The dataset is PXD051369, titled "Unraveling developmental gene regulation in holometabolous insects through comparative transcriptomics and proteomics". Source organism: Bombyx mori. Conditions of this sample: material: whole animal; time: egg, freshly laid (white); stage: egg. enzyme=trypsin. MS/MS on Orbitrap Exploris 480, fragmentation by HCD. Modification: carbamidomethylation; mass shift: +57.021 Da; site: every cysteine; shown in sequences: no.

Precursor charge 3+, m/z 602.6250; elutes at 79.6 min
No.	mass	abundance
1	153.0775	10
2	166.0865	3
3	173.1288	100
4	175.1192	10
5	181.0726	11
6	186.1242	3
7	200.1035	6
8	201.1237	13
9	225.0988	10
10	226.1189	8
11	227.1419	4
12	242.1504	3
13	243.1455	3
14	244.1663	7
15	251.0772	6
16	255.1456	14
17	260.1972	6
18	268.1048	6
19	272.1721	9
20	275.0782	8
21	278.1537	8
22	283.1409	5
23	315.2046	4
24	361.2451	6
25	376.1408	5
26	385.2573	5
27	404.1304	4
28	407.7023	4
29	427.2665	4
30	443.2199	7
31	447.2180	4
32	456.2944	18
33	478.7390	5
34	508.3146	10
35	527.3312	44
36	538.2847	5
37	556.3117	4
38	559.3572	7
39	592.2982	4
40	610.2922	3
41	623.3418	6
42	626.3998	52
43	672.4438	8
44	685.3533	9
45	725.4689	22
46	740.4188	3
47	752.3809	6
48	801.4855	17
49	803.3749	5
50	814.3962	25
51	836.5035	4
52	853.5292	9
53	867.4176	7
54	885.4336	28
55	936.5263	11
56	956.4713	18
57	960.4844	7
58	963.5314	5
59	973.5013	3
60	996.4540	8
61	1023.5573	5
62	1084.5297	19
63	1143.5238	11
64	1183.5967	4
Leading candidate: SIYGNKFEDEN[+0.9840]FTLK (confidence 0.99)
Modifications: deamidation on N11; Elemental formula: C82H120N18O28; Calculated mass: 1804.8519 Da; Mass error: +0.7 ppm; Matched intensity: 26%; Bonds covered: 9 of 14; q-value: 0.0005; Neutral mass: 1804.853 Da
What each peak is:
173.13 → a2
201.12 → b2
260.20 → y2
361.25 → y3
508.31 → y4
623.34 → y5
752.38 → y6
803.37 → y13++
867.42 → y7
996.45 → y8
1143.52 → y9